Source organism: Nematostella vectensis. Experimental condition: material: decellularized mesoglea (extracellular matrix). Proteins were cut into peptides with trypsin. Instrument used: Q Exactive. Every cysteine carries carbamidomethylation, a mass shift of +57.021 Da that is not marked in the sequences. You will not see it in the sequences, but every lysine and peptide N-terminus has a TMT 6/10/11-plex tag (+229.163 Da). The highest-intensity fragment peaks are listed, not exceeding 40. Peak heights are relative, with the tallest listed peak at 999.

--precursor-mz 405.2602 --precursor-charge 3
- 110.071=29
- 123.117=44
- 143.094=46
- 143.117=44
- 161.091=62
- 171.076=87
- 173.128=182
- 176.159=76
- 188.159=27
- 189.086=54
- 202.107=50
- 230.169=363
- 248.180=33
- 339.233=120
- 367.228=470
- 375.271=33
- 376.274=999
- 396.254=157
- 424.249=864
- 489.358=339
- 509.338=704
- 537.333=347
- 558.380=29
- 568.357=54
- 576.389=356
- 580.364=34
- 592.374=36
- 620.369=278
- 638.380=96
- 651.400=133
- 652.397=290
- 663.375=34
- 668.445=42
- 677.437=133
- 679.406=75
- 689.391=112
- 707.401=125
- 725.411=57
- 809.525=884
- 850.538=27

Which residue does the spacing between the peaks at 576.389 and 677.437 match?
For a gap of 101.048, the match is threonine (T), with residue mass 101.048.

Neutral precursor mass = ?
Subtract 1.00728 from the m/z and multiply the result by 3: 1212.759 Da.

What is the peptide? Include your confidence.
HGLTSIK 99%

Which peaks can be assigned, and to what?
| m/z | ion |
|---|---|
| 376.274 | y1 |
| 424.249 | b2 |
| 509.338 | a3 |
| 367.228 | b1 |
| 230.169 | intact tag |
| 576.389 | y3 |
| 537.333 | b3 |
| 489.358 | y2 |
| 620.369 | b4-H2O |
| 396.254 | a2 |
| 677.437 | y4 |
| 707.401 | b5-H2O |
| 339.233 | a1 |
| 638.380 | b4 |
| 171.076 | internal TS-H2O |
| 161.091 | internal TS-CO |
| 725.411 | b5 |
| 189.086 | internal TS |
| 110.071 | H immonium |
| 558.380 | y3-H2O |

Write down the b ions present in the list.
b1, b2, b3, b4 and b5.

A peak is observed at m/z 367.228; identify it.
You are looking at b1 at m/z 367.228, which corresponds to the first residue (H), charge 1+.